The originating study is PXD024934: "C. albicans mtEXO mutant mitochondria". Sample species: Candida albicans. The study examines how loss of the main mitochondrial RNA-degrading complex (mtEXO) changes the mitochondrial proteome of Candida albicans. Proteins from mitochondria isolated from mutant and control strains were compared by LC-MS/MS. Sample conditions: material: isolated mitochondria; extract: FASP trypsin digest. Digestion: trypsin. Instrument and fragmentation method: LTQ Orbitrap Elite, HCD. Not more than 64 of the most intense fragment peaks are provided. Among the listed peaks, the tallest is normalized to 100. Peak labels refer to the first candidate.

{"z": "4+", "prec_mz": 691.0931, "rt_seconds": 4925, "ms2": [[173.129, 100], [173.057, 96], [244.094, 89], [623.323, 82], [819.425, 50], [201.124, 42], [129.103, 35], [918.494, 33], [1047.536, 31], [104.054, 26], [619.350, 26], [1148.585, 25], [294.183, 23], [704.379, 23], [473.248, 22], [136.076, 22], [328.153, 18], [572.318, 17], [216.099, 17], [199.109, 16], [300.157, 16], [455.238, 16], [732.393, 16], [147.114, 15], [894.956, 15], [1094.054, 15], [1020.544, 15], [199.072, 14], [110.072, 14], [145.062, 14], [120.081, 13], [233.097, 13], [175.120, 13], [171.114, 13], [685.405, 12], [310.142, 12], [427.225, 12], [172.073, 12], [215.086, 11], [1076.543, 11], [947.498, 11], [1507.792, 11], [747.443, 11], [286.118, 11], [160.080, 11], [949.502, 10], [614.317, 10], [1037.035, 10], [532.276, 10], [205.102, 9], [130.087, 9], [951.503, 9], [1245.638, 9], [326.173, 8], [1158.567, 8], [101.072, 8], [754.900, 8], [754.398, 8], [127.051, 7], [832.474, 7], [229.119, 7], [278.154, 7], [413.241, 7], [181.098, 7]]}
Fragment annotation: 147.114 [y1+]; 294.183 [y2+]; 619.350 [y5+]; 747.443 [y6+]; 949.502 [y8+]; 1020.544 [y9+]; 1507.792 [y13+]; 754.398 [y13++]; 894.956 [y16++]; 951.503 [y17++]; 1037.035 [y19++]; 1094.054 [y20++]; 173.057 [b2+]; 244.094 [b3+]; 129.103 [y1-H2O+]; 130.087 [y1-NH3+]; 145.062 [a2+]; 216.099 [a3+]; 286.118 [int NGN]; 326.173 [int PVE]; 104.054 [Imm-M]; 110.072 [Imm-H]; 120.081 [Imm-F]; 136.076 [Imm-Y]; 754.900 [y13++ M+1]
Interpretation: DGAMTVNGNLGSHPNYLASDKPVEFK - 99%
Formula: C120H185N33O40S; Error: +9.2 ppm; Intensity explained: 41%; Bond coverage: 13 of 25; From protein: Peroxisomal catalase (CAT1, O13289); Protein's organism: Candida albicans; Stretches of unproven order: D1-G2, M4-V6, G8-N9, G11-H13, P14-L17, S19-D20, P22-E24